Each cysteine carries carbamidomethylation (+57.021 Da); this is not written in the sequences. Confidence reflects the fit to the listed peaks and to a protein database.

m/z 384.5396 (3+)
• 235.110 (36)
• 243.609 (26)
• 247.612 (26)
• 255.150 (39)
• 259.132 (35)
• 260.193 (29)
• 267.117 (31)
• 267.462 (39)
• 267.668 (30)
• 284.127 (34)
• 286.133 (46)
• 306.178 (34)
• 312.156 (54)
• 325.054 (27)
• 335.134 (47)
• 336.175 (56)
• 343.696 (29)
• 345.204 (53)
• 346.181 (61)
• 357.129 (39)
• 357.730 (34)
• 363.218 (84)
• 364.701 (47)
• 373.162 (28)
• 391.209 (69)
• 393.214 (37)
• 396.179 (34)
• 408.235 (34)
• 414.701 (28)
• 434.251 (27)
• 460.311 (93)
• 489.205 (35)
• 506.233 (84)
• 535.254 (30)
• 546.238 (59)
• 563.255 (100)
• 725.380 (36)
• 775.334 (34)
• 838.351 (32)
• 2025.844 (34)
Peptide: RAYDGETVIK [99%]
Modifications: none
Formula: C50H82N14O17
Calculated monoisotopic mass: 1150.5982 Da
Share of listed intensity explained: 26%
Cleavages seen: 5 of 9
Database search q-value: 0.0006
Protein's organism: Saccharomyces cerevisiae
Precursor neutral mass: 1150.597 Da
Peaks accounted for:
• 235.110 (36) "?"
• 243.609 (26) "?"
• 247.612 (26) "?"
• 255.150 (39) "?"
• 259.132 (35) "?"
• 260.193 (29) "y2"
• 267.117 (31) "?"
• 267.462 (39) "?"
• 267.668 (30) "?"
• 284.127 (34) "?"
• 286.133 (46) "?"
• 306.178 (34) "?"
• 312.156 (54) "?"
• 325.054 (27) "?"
• 335.134 (47) "?"
• 336.175 (56) "?"
• 343.696 (29) "?"
• 345.204 (53) "?"
• 346.181 (61) "?"
• 357.129 (39) "?"
• 357.730 (34) "?"
• 363.218 (84) "?"
• 364.701 (47) "?"
• 373.162 (28) "?"
• 391.209 (69) "b3"
• 393.214 (37) "?"
• 396.179 (34) "?"
• 408.235 (34) "?"
• 414.701 (28) "?"
• 434.251 (27) "?"
• 460.311 (93) "y4"
• 489.205 (35) "b4-NH3"
• 506.233 (84) "b4"
• 535.254 (30) "?"
• 546.238 (59) "?"
• 563.255 (100) "b5"
• 725.380 (36) "?"
• 775.334 (34) "b7-H2O"
• 838.351 (32) "?"
• 2025.844 (34) "?"

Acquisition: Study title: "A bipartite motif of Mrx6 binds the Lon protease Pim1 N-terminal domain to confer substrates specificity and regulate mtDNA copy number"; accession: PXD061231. Species sampled: Saccharomyces cerevisiae. Recorded for this sample: material: mitochondria. Digestion enzyme: trypsin. Run on impact II. Where isotope peaks gave a fragment's charge, it was converted to its singly charged m/z.